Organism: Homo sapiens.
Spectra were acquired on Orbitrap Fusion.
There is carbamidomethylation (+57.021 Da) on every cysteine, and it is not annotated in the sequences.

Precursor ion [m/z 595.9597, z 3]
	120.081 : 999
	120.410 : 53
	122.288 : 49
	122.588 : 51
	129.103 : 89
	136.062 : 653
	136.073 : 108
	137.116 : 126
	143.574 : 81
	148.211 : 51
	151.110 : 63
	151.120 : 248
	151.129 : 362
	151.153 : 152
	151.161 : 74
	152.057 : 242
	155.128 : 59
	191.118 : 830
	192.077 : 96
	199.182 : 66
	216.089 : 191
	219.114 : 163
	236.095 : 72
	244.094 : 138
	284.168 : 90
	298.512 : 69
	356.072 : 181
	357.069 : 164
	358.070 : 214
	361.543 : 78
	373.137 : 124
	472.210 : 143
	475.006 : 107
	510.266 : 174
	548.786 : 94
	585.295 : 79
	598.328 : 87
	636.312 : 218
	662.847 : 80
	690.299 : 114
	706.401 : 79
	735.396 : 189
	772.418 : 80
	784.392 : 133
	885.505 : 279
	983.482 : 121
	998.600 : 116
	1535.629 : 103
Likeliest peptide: AFGGEEVILK(+8)GS(ph)PEEK(+8)
Est. probability: 99%
Competing matches: none in contention
Theoretical neutral mass: 1784.8568 Da
Mass error: +0.2 ppm
Bond coverage: 8 of 15
Fragment assignments:
| m/z | ion |
|---|---|
| 155.128 | y1 |
| 284.168 | y2 |
| 510.266 | y4 |
| 983.482 | y8 |
| 548.786 | y9^2 |
| 598.328 | y10^2 |
| 662.847 | y11^2 |
| 784.392 | y14^2 |
| 219.114 | b2 |
| 690.299 | b7 |
| 137.116 | y1-18 |
| 636.312 | y6-98 |
| 772.418 | y7-98 |
| 885.505 | y8-98 |
| 998.600 | y9-98 |
| 735.396 | y14-98^2 |
| 191.118 | a2 |
| 244.094 | internal-GGE |
| 373.137 | internal-GGEE |
| 120.081 | Imm-F |